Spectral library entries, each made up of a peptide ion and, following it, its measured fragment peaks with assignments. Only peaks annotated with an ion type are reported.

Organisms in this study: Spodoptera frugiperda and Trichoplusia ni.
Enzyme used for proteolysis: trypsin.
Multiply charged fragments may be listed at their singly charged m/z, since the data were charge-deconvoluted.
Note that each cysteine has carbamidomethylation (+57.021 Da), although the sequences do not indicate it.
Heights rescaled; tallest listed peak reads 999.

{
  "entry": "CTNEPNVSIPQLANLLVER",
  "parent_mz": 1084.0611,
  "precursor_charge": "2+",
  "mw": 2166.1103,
  "mz": [133.043, 175.119, 183.149, 211.144, 212.103, 226.083, 226.118, 234.092, 244.074, 244.095, 262.085, 304.162, 311.171, 323.136, 339.203, 341.147, 345.138, 358.116, 376.127, 398.203, 403.230, 477.176, 487.159, 488.141, 505.170, 516.315, 743.442, 814.479, 815.338, 927.565, 1152.673, 1265.761, 1352.790, 1451.848, 1565.900, 1662.954],
  "y": [72, 100, 37, 49, 119, 43, 35, 22, 24, 59, 94, 51, 107, 27, 44, 24, 22, 45, 85, 32, 33, 32, 22, 27, 114, 32, 31, 57, 34, 22, 999, 90, 315, 29, 26, 313],
  "label": ["a1", "y1", "IP-CO internal", "IP internal", "PN internal", "NE-H2O internal", "PQ internal", "a2", "b2-H2O", "NE internal", "b2", "y2", "PNV internal", "NEP-H2O internal", "IPQ internal", "NEP internal", "TNE internal", "b3-H2O", "b3", "PNVS internal", "y3", "a4", "b4-H2O", "b4-NH3", "b4", "y4", "y6", "y7", "b7", "y8", "y10", "y11", "y12", "y13", "y14", "y15"]
}
Confidence: near certain, 99%

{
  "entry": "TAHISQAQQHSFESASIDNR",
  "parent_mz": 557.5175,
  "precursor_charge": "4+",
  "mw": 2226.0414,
  "mz": [110.072, 120.081, 131.082, 159.077, 173.129, 175.119, 201.123, 216.098, 223.156, 251.150, 272.136, 289.162, 310.150, 404.189, 423.236, 517.274, 604.305, 638.323, 709.361, 1189.572, 1318.630, 1465.677, 1534.704],
  "y": [764, 203, 76, 70, 453, 299, 121, 82, 111, 131, 164, 999, 562, 604, 164, 259, 761, 77, 68, 169, 86, 129, 213],
  "label": ["imm. H", "imm. F", "SA-CO internal", "SA internal", "IS-CO internal", "y1", "IS internal", "SQ internal", "HI-CO internal", "HI internal", "y2-NH3", "y2", "b3", "y3", "b4", "y4", "y5", "b6", "b7", "b11", "b12-H2O", "b13", "b14-H2O"]
}
Confidence: near certain, 99%

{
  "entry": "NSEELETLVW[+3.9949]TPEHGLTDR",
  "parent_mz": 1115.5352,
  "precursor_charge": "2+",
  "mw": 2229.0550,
  "mz": [174.087, 175.119, 185.056, 197.128, 202.082, 215.139, 217.082, 225.123, 241.082, 243.134, 259.092, 290.147, 313.115, 314.095, 326.171, 331.125, 344.181, 346.124, 354.166, 372.178, 391.194, 442.157, 443.142, 460.167, 545.257, 555.239, 556.226, 561.299, 573.252, 698.359, 702.291, 803.347, 898.416, 924.454, 1007.487, 1025.501, 1197.563, 1215.576, 1296.623, 1314.644, 1427.727, 1528.776, 1639.812, 1657.818, 1770.895],
  "y": [75, 386, 66, 66, 441, 130, 86, 70, 53, 179, 195, 77, 139, 85, 120, 283, 96, 179, 81, 149, 154, 133, 156, 505, 75, 72, 73, 296, 150, 435, 103, 91, 116, 971, 78, 585, 252, 903, 93, 999, 501, 702, 83, 425, 118],
  "label": ["a2", "y1", "b2-NH3", "TL-H2O internal", "b2", "TL internal", "SE internal", "EL-H2O internal", "EE-H2O internal", "EL internal", "EE internal", "y2", "b3-H2O", "b3-NH3", "LET-H2O internal", "b3", "LET internal", "SEE internal", "EEL-H2O internal", "EEL internal", "y3", "b4-H2O", "b4-NH3", "b4", "a5", "b5-H2O", "b5-NH3", "y5", "b5", "y6", "b6", "b7", "b8-H2O", "y8", "y9-H2O", "y9", "y10-H2O", "y10", "y11-H2O", "y11", "y12", "y13", "y14-H2O", "y14", "y15"]
}
Confidence: very likely, 90%

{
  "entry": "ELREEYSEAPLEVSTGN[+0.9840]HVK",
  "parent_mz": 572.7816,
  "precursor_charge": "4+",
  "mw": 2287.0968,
  "mz": [110.072, 129.102, 130.086, 136.076, 147.113, 215.139, 243.134, 340.187, 383.240, 656.334, 657.321, 725.356, 743.370, 792.389, 820.386, 842.437, 971.477, 1018.448, 1036.458, 1107.494],
  "y": [863, 563, 220, 999, 382, 216, 132, 477, 298, 140, 331, 158, 446, 135, 164, 186, 196, 168, 252, 260],
  "label": ["imm. H", "y1-H2O", "y1-NH3", "imm. Y", "y1", "a2", "b2", "PLE internal", "y3", "y6", "b5", "y7-H2O", "y7", "a6", "b6", "y8", "y9", "b8-H2O", "b8", "b9"]
}
Confidence: very likely, 95%